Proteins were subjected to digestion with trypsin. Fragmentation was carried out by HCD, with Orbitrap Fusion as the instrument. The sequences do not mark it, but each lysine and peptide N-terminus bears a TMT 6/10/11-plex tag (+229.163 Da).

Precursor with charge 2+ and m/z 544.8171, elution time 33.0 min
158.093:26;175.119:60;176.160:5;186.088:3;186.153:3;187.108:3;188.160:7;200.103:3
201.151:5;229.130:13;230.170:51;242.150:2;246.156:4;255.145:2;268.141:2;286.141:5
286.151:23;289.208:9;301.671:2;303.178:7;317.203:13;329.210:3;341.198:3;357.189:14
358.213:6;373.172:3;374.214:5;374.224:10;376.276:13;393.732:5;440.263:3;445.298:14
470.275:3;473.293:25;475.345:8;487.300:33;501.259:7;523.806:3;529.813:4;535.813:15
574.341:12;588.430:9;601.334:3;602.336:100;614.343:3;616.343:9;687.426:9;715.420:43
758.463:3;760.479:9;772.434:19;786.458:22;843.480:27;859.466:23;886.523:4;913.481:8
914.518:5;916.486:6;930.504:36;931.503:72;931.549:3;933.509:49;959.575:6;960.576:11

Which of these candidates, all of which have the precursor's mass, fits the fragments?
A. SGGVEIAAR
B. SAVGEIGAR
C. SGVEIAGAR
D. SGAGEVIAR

C, i.e. SGVEIAGAR. Matched b and y ion counts: 9 for A, 11 for B, 16 for C and 9 for D.

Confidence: 99%
Explained peaks: y1-NH3 at 158.093, y1 at 175.119, int(AGA) at 200.103, y2-NH3 at 229.130, intact tag at 230.170, int(IAG) at 242.150, y2 at 246.156, int(GVE) at 286.141, y3-NH3 at 286.151, a1 at 289.208, y3 at 303.178, b1 at 317.203, y4-NH3 at 357.189, y7²⁺ at 358.213, y4 at 374.214, b2 at 374.224, a3 at 445.298, y5-NH3 at 470.275, b3 at 473.293, y5 at 487.300, p-H2O²⁺ at 535.813, a4 at 574.341, b4 at 602.336, y6 at 616.343, a5 at 687.426, b5 at 715.420, a6 at 758.463, y8 at 772.434, b6 at 786.458, b7 at 843.480, a8 at 886.523, b8 at 914.518